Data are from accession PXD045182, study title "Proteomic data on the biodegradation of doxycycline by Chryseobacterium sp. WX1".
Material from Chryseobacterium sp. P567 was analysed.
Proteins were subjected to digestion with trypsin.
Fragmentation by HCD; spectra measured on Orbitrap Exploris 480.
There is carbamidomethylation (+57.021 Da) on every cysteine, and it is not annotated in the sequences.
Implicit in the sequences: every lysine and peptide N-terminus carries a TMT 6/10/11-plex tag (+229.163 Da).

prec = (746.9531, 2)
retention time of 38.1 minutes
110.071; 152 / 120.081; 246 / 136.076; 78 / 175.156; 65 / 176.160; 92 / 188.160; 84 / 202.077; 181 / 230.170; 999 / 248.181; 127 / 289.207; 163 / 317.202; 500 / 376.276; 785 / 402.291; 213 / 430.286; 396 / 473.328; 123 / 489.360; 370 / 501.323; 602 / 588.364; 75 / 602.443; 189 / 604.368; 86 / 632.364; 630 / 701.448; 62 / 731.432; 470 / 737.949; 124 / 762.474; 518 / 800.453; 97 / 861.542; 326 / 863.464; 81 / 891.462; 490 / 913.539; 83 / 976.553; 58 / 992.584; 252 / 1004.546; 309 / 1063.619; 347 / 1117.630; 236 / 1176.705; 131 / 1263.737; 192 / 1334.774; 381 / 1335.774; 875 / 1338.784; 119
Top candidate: SIAMVCIIK
How sure: 0.99
Modified residues: only the fixed ones
Molecular formula: C61[13C]8H123N13[15N]2O16S2
Error: -0.4 ppm
Explained intensity: 74%
Bonds covered: 8 of 8
Specificity: one end was not made by the enzyme
Order not shown by the fragments: none
Peak identities: 230.170 = intact tag; 289.207 = a1; 317.202 = b1; 376.276 = y1; 402.291 = a2; 430.286 = b2; 473.328 = a3; 489.360 = y2; 501.323 = b3; 602.443 = y3; 604.368 = a4; 632.364 = b4; 731.432 = b5; 737.949 = precursor-H2O²⁺; 762.474 = y4; 861.542 = y5; 863.464 = a6; 891.462 = b6; 976.553 = a7; 992.584 = y6; 1004.546 = b7; 1063.619 = y7; 1117.630 = b8; 1176.705 = y8